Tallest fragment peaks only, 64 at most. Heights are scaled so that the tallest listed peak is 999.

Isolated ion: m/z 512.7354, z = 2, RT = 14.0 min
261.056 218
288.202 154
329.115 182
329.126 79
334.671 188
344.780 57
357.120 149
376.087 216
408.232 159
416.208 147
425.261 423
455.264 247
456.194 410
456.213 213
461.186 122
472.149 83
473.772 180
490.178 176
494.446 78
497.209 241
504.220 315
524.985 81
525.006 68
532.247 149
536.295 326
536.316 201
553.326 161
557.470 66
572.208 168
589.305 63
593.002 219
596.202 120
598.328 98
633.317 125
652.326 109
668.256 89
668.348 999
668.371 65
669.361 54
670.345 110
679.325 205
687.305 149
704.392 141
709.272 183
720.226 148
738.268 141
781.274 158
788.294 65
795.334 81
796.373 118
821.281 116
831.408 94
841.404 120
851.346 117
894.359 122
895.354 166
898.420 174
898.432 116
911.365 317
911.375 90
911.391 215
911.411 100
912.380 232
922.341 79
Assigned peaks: 288.202 (y2 +IR), 425.261 (y3 +H), 553.326 (y4 +Q), 668.348 (y5 +D), 334.671 (y5^2), 911.375 (y6 +Y(+79.97)), 456.194 (y6^2), 357.120 (b2 +LY(+79.97)), 472.149 (b3 +D), 408.232 (y3-NH3), 536.295 (y4-NH3), 894.359 (y6-NH3), 720.226 (b5-NH3), 329.126 (a2), 504.220 (precursor-NH3^2)
Top candidate: LY(+79.97)DQHIR
Est. probability: 99%
Lower-ranked matches: -
Molecular formula: C42H66N13O15P
Theoretical neutral mass: 1023.4539 Da
Intensity explained: 35%
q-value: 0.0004
Source protein: Tripartite motif-containing protein 2 (TRIM2, Q9C040)
Position in protein: 407-413
Organism: Homo sapiens
Residues whose order the peaks leave open: I6-R7

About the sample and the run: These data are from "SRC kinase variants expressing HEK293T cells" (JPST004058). The biological source of the sample is Homo sapiens. Sample details: strain: HEK293T; material: cell lysate; extract: TiO2 phosphopeptide enrichment. Protease: trypsin.